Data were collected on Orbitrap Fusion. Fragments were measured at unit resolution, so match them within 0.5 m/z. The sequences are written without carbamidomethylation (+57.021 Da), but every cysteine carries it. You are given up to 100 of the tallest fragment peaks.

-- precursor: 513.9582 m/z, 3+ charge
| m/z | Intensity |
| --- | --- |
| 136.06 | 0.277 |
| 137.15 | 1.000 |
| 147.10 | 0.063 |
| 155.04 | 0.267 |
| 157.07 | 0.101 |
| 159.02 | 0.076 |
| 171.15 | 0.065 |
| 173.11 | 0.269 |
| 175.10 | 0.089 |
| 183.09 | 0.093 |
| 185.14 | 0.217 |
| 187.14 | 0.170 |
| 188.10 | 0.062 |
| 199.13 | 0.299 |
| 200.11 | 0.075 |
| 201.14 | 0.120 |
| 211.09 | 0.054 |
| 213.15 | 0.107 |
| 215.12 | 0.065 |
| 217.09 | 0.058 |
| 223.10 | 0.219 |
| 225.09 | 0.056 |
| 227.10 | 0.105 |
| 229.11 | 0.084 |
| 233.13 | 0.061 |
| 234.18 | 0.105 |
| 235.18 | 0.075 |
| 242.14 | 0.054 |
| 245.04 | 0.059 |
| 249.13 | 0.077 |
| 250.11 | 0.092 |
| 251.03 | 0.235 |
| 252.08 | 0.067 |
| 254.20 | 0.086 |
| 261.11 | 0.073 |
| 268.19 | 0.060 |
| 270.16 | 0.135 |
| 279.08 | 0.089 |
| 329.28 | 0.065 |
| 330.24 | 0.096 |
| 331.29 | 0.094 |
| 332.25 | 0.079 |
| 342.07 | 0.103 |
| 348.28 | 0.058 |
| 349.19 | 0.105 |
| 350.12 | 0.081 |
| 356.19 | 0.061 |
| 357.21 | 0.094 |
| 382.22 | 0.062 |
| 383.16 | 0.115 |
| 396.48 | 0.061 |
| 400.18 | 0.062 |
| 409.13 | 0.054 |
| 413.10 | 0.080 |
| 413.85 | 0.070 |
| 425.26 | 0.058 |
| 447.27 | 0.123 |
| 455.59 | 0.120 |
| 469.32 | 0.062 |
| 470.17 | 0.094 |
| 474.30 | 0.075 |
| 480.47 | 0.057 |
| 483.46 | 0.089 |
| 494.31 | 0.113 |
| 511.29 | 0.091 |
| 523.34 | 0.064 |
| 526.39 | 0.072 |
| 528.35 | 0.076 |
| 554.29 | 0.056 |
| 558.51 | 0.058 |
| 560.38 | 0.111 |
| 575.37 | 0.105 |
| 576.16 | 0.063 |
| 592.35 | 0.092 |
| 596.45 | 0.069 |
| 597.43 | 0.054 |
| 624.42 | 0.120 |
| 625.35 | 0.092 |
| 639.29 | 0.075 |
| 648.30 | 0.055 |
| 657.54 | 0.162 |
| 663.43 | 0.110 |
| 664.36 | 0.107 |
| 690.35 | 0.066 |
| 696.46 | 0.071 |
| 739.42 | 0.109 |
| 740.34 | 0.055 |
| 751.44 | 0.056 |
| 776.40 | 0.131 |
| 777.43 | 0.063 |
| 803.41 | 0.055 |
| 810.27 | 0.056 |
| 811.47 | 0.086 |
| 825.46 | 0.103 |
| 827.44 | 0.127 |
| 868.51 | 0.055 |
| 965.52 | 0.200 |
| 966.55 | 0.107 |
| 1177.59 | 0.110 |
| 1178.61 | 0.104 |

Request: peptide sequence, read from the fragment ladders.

Given a precursor m/z of 513.9582 and a charge of 3+, the neutral mass equals 1538.853 Da.

y series, read from the C-terminus, beginning at water plus a proton (19.018):
y? 155.04: +136.02 = a stretch of undetermined residues
y? 270.16: +115.12 = D
y? 383.16: +113.00 = L/I
y? 511.29: +128.13 = K/Q
y? 624.42: +113.13 = L/I
y? 739.42: +115.00 = D
y? 868.51: +129.09 = E
y? 965.52: +97.01 = P
y? 1177.59: +212.07 = maybe D + P, or L/I + V; order not shown
Beyond the last y ion, up to the whole peptide (MH+): 362.27 = a stretch of undetermined residues

Starting from a proton (1.007), the b series reads from the N-terminus:
b2 227.10: +226.09 = maybe E + P, or L/I + L/I; order not shown
b? 575.37: +348.27 = a stretch of undetermined residues

Given the precursor mass, the b ion at 227.10 and the y ion at 1177.59 break bonds that are 136.18 apart: a stretch of undetermined residues

Partial sequence: (226.09 Da)(136.18 Da)(212.07 Da)PEDL(K/Q)LD(136.02 Da). Leu and Ile weigh the same, so both are written L.

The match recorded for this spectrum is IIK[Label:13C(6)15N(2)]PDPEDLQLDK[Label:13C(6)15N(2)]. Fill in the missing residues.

- II: calculated 226.168, observed 226.09
- K[Label:13C(6)15N(2)]: calculated 136.109, observed 136.18
- PD: calculated 212.080, observed 212.07
- K[Label:13C(6)15N(2)]: calculated 136.109, observed 136.02
The whole peptide comes to 1538.853 Da, against 1538.853 measured.

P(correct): 99%
Fragment assignments: 155.04 is y1 | 270.16 is y2 | 383.16 is y3 | 511.29 is y4 | 624.42 is y5 | 739.42 is y6 | 868.51 is y7 | 965.52 is y8 | 483.46 is y8²⁺ | 1177.59 is y10 | 657.54 is y11²⁺ | 227.10 is b2 | 575.37 is b5 | 137.15 is y1-H2O | 494.31 is y4-NH3 | 199.13 is a2 | 740.34 is y6 iso1 | 966.55 is y8 iso1